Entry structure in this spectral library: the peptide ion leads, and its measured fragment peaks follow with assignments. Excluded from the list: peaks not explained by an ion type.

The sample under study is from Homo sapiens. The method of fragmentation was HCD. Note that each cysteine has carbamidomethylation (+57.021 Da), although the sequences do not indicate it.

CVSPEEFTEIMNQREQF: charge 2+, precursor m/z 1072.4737
120.080 | 19 imm F;
232.111 | 100 a2;
260.106 | 27 b2;
347.138 | 45 b3;
356.146 | 20 int PEE;
579.286 | 19 y4;
821.389 | 26 y6;
831.345 | 20 b7-18;
952.424 | 57 y7;
1065.521 | 24 y8;
1194.569 | 20 y9;
1295.597 | 27 y10;
1442.660 | 49 y11
Conf.: near certain, 99%

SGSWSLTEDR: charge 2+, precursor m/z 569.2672
117.066 | 3 a2;
145.062 | 10 b2;
158.094 | 4 y1-17;
159.093 | 50 imm W;
173.130 | 3 int SL-28;
175.120 | 39 y1;
183.114 | 5 int SL-18;
201.125 | 5 int SL;
214.084 | 7 b3-18;
232.094 | 7 b3;
246.125 | 11 int SW-28;
256.111 | 7 int SW-18;
273.120 | 5 y2-17;
274.121 | 11 int SW;
290.148 | 35 y2;
346.125 | 3 int TED;
400.165 | 7 b4-18;
419.192 | 10 y3;
487.199 | 3 b5-18;
502.229 | 3 y4-18;
503.213 | 4 y4-17;
520.240 | 49 y4;
615.312 | 3 y5-18;
633.325 | 39 y5;
702.346 | 9 y6-18;
720.357 | 100 y6;
906.435 | 15 y7;
993.471 | 5 y8
Conf.: near certain, 99%

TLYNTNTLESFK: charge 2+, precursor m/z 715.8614
120.081 | 1 imm F;
129.102 | 5 y1-18;
130.086 | 3 y1-17;
136.076 | 29 imm Y;
147.113 | 7 y1;
187.144 | 100 a2;
215.139 | 50 b2;
216.098 | 1 int NT;
250.119 | 2 int YN-28;
277.155 | 1 y2-17;
278.113 | 15 int YN;
294.181 | 5 y2;
360.193 | 1 b3-18;
378.202 | 6 b3;
379.161 | 3 int YNT;
381.213 | 17 y3;
461.236 | 2 y8-18^2+;
492.247 | 5 b4;
510.255 | 10 y4;
518.257 | 1 y9-18^2+;
593.290 | 1 b5;
599.791 | 3 y10-18^2+;
600.293 | 4 y10-18^2+ isotope;
608.795 | 1 y10^2+;
623.340 | 8 y5;
724.390 | 7 y6;
838.430 | 17 y7;
921.471 | 3 b8;
939.478 | 29 y8;
1035.507 | 5 y9-18;
1036.499 | 7 y9-17;
1053.520 | 32 y9;
1198.575 | 3 y10-18;
1199.561 | 10 y10-17;
1216.583 | 47 y10
Conf.: near certain, 99%

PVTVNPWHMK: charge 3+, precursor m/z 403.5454
110.071 | 45 imm H;
129.102 | 25 y1-18;
130.086 | 15 y1-17;
147.113 | 18 y1;
159.092 | 26 imm W;
169.133 | 100 a2;
173.128 | 81 int VT-28;
183.113 | 7 int VT-18;
197.128 | 52 b2;
201.123 | 38 int VT;
214.118 | 3 int VN;
256.144 | 14 int PW-28;
269.106 | 46 int HM;
278.153 | 22 y2;
280.165 | 41 b3-18;
284.140 | 7 int PW;
298.176 | 50 b3;
315.165 | 4 int TVN;
324.145 | 29 int WH;
349.675 | 45 y5^2+;
369.252 | 7 a4;
379.234 | 29 b4-18;
397.199 | 4 y3-18;
397.244 | 13 b4;
406.695 | 3 y6^2+;
415.211 | 61 y3;
421.197 | 31 int PWH;
455.183 | 5 int WHM;
493.280 | 4 b5-18;
494.263 | 7 b5-17;
511.289 | 14 b5;
552.238 | 12 int PWHM;
601.290 | 38 y4;
698.342 | 94 y5;
795.358 | 7 y6-17;
812.383 | 12 y6
Conf.: near certain, 99%

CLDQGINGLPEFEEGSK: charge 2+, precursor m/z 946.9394
102.055 | 5 imm E;
129.102 | 8 y1-18;
130.086 | 5 y1-17;
133.043 | 10 a1;
147.113 | 6 y1;
227.102 | 5 int PE;
244.092 | 7 int DQ;
246.127 | 43 a2;
259.092 | 13 int EE;
274.122 | 19 b2;
291.166 | 10 y3;
301.115 | 9 int DQG;
389.149 | 26 b3;
420.210 | 13 y4;
517.206 | 5 b4;
549.252 | 9 y5;
557.204 | 6 b5-17;
574.227 | 9 b5;
632.257 | 6 int PEFEE;
659.322 | 4 a6;
687.313 | 8 b6;
696.318 | 12 y6;
841.348 | 6 b8-17;
858.378 | 3 b8;
922.415 | 100 y8;
937.934 | 2 parent-18^2+;
953.451 | 2 b9-18;
971.456 | 2 b9;
1092.520 | 20 y10;
1189.533 | 2 y11-17;
1206.563 | 29 y11
Conf.: near certain, 99%

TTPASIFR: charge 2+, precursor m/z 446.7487
120.081 | 1 imm F;
141.102 | 17 int PA-28;
158.091 | 1 y1-17;
159.076 | 3 int AS;
169.097 | 13 int PA;
175.108 | 26 a2;
175.119 | 4 y1;
203.103 | 16 b2;
238.119 | 4 int PAS-18;
256.129 | 4 int PAS;
305.161 | 4 y2-17;
322.188 | 4 y2;
336.695 | 8 y6-18^2+;
345.700 | 61 y6^2+;
369.214 | 2 int PASI;
435.271 | 5 y3;
505.279 | 1 y4-17;
516.282 | 1 int PASIF;
522.304 | 50 y4;
575.331 | 3 y5-18;
593.341 | 52 y5;
672.382 | 3 y6-18;
673.369 | 5 y6-17;
690.393 | 100 y6
Conf.: near certain, 99%